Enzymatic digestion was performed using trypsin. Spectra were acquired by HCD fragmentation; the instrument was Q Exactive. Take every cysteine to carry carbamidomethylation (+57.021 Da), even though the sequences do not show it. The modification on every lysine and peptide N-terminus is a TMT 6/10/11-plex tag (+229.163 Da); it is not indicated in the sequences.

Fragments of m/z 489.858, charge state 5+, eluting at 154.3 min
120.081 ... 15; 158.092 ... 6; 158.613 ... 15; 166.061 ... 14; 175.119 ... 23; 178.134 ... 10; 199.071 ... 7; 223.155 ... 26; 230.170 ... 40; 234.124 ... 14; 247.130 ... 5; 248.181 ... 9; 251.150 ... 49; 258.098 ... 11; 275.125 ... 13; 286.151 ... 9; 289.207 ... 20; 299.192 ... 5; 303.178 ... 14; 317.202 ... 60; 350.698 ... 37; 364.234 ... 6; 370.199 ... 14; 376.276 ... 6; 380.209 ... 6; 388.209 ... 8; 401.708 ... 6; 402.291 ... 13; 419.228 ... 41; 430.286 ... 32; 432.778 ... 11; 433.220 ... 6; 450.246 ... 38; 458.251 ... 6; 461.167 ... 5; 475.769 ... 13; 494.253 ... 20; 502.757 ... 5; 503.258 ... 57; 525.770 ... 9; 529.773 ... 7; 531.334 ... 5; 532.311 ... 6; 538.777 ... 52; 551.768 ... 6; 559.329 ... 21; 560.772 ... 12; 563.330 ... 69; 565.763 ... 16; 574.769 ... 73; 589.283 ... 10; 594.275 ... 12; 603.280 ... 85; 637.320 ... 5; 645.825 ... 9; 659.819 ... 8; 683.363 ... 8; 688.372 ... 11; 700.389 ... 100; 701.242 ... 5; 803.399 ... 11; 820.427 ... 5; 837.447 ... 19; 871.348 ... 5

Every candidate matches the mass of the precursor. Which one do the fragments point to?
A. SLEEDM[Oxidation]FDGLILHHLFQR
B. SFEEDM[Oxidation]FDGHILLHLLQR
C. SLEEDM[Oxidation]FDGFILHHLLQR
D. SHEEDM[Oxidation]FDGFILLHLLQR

The answer is SLEEDM[Oxidation]FDGLILHHLFQR, option A. Matched b and y ions: 15 for A, 3 for B, 8 for C and 3 for D.

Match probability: 90%
Ions assigned: 120.081: Imm-F, 158.092: y1-NH3, 175.119: y1, 223.155: LH-CO internal, 230.170: whole tag, 247.130: HH-CO internal, 251.150: LH internal, 275.125: HH internal, 286.151: y2-NH3, 289.207: a1, 303.178: y2, 317.202: b1, 350.698: y5++, 364.234: ILH internal, 388.209: LHH internal, 402.291: a2, 419.228: y6++, 430.286: b2, 433.220: y3-NH3, 450.246: y3, 475.769: y7++, 531.334: a3, 532.311: y8++, 559.329: b3, 563.330: y4, 683.363: y5-NH3, 688.372: b4, 700.389: y5, 803.399: b5, 820.427: y6-NH3, 837.447: y6